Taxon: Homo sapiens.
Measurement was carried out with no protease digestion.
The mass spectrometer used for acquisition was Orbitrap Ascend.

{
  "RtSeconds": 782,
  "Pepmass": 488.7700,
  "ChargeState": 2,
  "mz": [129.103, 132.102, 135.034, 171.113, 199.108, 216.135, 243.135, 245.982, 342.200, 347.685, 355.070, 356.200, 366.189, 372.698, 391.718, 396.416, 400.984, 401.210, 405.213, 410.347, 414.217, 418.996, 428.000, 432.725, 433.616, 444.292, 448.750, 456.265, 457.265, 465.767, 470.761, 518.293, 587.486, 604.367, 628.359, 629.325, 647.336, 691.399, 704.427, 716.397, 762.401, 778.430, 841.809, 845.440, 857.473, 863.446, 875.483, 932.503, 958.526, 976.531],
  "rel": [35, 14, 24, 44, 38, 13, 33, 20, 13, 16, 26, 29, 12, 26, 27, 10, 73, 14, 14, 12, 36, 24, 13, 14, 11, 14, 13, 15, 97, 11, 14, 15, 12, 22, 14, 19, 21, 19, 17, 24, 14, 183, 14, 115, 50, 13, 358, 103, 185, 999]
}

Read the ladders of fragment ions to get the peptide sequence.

The precursor m/z of 488.7700 at charge 2+ translates to a neutral mass of 975.525 Da.

In the y series, reading runs from the C-terminus and begins at water plus a proton (19.018):
y1 132.102: +113.084 = L/I
y 604.367: +472.265 = a stretch of undetermined residues
y 691.399: +87.032 = S
y 778.430: +87.031 = S
y 875.483: +97.053 = P
From the final y ion to the whole peptide (MH+): 101.05 = T

b series, read from the N-terminus, starting from a proton (1.007):
b2 199.108: +198.101 = possibly P + T (order not shown)
b 716.397: +517.289 = a stretch of undetermined residues
b 845.440: +129.043 = E
(MH+ - H2O) less the final b ion: 113.08 = L/I

Between the cleavages of b 716.397 and y 604.367, by the precursor mass: 343.22 = a stretch of undetermined residues

So far the sequence reads TPSS<gap 343.22>EL, with masses in place of the unread parts. Any L could be I.

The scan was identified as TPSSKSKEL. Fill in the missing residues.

- KSK: calculated 343.222, observed 343.22
Whole peptide: calculated 975.524 Da, measured 975.525.

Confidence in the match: confident
Peak annotations: {"y1": 132.102, "a2": 171.113, "b2": 199.108, "y2-H2O": 243.135, "b8-H2O^2": 414.217, "y5": 604.367, "y6": 691.399, "b7": 716.397, "y7": 778.430, "b8": 845.440, "y8-H2O": 857.473, "y8": 875.483, "parent": 976.531}